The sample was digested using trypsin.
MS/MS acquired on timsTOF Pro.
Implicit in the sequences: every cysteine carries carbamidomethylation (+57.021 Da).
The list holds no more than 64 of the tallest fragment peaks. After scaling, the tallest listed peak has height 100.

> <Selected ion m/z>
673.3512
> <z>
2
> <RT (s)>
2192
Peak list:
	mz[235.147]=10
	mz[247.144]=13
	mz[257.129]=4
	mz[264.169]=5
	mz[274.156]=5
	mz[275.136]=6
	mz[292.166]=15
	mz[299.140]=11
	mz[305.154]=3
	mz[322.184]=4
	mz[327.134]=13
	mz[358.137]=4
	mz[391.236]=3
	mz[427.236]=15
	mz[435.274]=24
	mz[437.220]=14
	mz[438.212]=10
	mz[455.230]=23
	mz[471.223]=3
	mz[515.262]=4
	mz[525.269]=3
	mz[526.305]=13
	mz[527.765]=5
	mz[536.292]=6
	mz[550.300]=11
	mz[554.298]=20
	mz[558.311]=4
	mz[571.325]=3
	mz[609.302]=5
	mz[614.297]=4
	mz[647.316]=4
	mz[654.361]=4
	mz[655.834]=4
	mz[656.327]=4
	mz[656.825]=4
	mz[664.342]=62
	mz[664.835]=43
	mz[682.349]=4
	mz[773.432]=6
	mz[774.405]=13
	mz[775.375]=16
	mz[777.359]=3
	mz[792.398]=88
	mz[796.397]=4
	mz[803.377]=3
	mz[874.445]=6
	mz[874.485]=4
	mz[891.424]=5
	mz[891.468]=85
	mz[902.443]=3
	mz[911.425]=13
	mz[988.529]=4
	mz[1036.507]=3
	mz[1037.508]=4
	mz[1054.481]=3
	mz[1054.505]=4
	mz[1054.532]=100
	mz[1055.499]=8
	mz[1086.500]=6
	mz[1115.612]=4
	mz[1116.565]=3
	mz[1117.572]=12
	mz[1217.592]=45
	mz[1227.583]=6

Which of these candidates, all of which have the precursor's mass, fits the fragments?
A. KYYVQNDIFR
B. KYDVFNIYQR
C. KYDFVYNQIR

Candidate A.

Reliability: 0.99
Peak labels:
ion	m/z
a2	264.169
b2-H2O	274.156
b2-NH3	275.136
b2	292.166
int YY-CO	299.140
y2	322.184
int YY	327.134
int QND	358.137
a3	427.236
y3	435.274
b3-H2O	437.220
b3	455.230
int QNDI	471.223
a4	526.305
y8++	527.765
b4-H2O	536.292
y4	550.300
b4	554.298
y9++	609.302
y5-NH3	647.316
a5	654.361
y5	664.342
p-NH3++	664.835
b5	682.349
y6-NH3	775.375
y6	792.398
b6	796.397
y7-NH3	874.445
y7	891.468
b7	911.425
y8-H2O	1036.507
y8-NH3	1037.508
y8	1054.532
y9	1217.592